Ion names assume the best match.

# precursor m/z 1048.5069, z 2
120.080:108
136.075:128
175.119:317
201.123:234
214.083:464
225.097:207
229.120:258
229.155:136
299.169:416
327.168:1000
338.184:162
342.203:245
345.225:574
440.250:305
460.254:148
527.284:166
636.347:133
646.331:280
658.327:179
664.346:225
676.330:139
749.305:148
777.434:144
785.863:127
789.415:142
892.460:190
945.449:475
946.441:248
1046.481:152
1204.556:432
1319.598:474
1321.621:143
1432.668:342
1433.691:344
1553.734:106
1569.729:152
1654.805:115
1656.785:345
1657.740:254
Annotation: {"175.119": "y1", "345.225": "y3", "460.254": "y4", "945.449": "y8", "1046.481": "y9", "1204.556": "y11", "1319.598": "y12", "1432.668": "y13", "1569.729": "y14", "1656.785": "y15", "214.083": "b2", "327.168": "b3", "440.250": "b4", "527.284": "b5", "664.346": "b6", "777.434": "b7", "892.460": "b8", "646.331": "b6-H2O", "299.169": "a3", "636.347": "a6", "201.123": "IS internal", "225.097": "SH internal", "229.120": "LD internal", "338.184": "ISH internal"}
Top candidate: [+27.9949]-NALISHLDGTTPVC[+57.0215]EDIGR
Confidence: 90%
Lower-ranked matches: -
Mods: formylation on the N-terminus and carbamidomethylation on C14 | Calculated mass: 2095.0004 Da | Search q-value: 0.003 | Organism: Rattus norvegicus | Measured neutral mass: 2094.999 Da

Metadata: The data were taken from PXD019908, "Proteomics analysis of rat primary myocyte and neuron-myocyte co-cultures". The biological source of the sample is Rattus norvegicus. The sample: material: neonatal cardiomyocyte and sympathetic neuron co-culture cells; treatment: co-culture with sympathetic stellate neurons. Digestion protease: trypsin. These spectra were measured on Q Exactive.